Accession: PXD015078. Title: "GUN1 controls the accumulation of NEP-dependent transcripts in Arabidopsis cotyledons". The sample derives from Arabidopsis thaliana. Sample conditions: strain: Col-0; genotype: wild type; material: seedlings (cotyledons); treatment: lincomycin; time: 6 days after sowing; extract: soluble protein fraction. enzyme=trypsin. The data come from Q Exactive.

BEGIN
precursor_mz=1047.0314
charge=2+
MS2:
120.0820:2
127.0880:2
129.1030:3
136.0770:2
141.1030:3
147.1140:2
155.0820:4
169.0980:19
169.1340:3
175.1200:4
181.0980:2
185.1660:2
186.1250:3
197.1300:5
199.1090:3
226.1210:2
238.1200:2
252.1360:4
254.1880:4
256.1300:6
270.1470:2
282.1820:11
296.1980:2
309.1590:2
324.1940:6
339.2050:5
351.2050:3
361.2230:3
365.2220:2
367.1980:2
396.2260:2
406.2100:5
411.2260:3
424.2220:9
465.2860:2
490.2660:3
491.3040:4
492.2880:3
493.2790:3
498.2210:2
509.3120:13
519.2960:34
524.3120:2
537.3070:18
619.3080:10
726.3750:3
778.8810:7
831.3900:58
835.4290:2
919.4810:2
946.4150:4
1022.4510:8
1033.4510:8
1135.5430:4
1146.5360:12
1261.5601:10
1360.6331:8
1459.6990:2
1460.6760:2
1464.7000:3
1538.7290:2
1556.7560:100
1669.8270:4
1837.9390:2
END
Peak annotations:
- y1, 175.1200
- y3, 361.2230
- y4, 490.2660
- y5, 619.3080
- y7, 831.3900
- y8, 946.4150
- y9, 1033.4510
- y10, 1146.5360
- y11, 1261.5601
- y12, 1360.6331
- y13, 1459.6990
- y14, 1556.7560
- y14++, 778.8810
- y15, 1669.8270
- y15++, 835.4290
- y17, 1837.9390
- b2, 155.0820
- b3, 256.1300
- b5, 424.2220
- b6, 537.3070
- b3-H2O, 238.1200
- b5-H2O, 406.2100
- b6-H2O, 519.2960
- a2, 127.0880
- a5, 396.2260
- a6, 509.3120
- PA-CO internal, 141.1030
- PA internal, 169.0980
- PV-CO internal, 169.1340
- PT-H2O internal, 181.0980
- PV internal, 197.1300
- PT internal, 199.1090
- TPA-H2O internal, 252.1360
- TPA internal, 270.1470
- PAI internal, 282.1820
- PVV internal, 296.1980
- PTPA internal, 367.1980
- PVVD internal, 411.2260
- PVVDL internal, 524.3120
Peptide call: GPTPAIPVVDLSDPDEESVR
Match confidence: 0.99
Modifications: none
Calculated monoisotopic mass: 2092.0324 Da
Precursor error: +7.6 ppm
Explained intensity: 84%
Cleavages seen: 15 of 19
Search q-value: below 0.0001
Measured neutral mass: 2092.048 Da
Order not shown by the fragments: G1-P2, P4-A5, P14-D15, S18-V19